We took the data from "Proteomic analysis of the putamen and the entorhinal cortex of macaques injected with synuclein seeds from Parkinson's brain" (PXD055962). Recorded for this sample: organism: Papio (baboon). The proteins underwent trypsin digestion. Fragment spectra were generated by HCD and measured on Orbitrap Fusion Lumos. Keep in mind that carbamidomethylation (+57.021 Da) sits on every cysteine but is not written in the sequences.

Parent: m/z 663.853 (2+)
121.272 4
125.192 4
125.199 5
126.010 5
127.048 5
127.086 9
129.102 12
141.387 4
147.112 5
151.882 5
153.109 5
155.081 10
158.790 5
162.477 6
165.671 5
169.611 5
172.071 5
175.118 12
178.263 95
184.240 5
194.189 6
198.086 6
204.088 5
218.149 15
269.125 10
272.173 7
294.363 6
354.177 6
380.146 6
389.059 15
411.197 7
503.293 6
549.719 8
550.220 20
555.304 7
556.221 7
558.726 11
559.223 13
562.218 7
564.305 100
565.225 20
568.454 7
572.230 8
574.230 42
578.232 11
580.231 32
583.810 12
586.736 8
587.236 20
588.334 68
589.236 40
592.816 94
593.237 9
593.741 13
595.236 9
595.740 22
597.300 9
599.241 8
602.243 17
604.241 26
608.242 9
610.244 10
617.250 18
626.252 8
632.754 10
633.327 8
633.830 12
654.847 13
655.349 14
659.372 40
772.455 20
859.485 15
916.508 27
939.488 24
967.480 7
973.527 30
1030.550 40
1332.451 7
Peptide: AAGPGGGSLAPSSVAK
Reliability: 0.99
Not ruled out: none found
Modifications: none | Formula: C56H95N17O20 | Calculated monoisotopic mass: 1325.6939 Da | Share of listed intensity explained: 44% | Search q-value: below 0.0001 | Protein match: APC membrane recruitment protein 2 (AMER2, A0A096N0C8) | Neutral mass: 1325.691 Da
Ions assigned: y1 (147.112), y2 (218.149), y6 (588.334), y7 (659.372), y8 (772.455), y9 (859.485), y10 (916.508), y11 (973.527), y12 (1030.550), y13²⁺ (564.305), y14²⁺ (592.816), b5 (354.177), b6 (411.197), y1-H2O (129.102), y13-H2O²⁺ (555.304), y14-H2O²⁺ (583.810), parent-H2O²⁺ (654.847), int. GP-CO (127.086), int. GP (155.081), int. GGG (172.071), int. GPGG (269.125), parent-H2O²⁺ iso1 (655.349)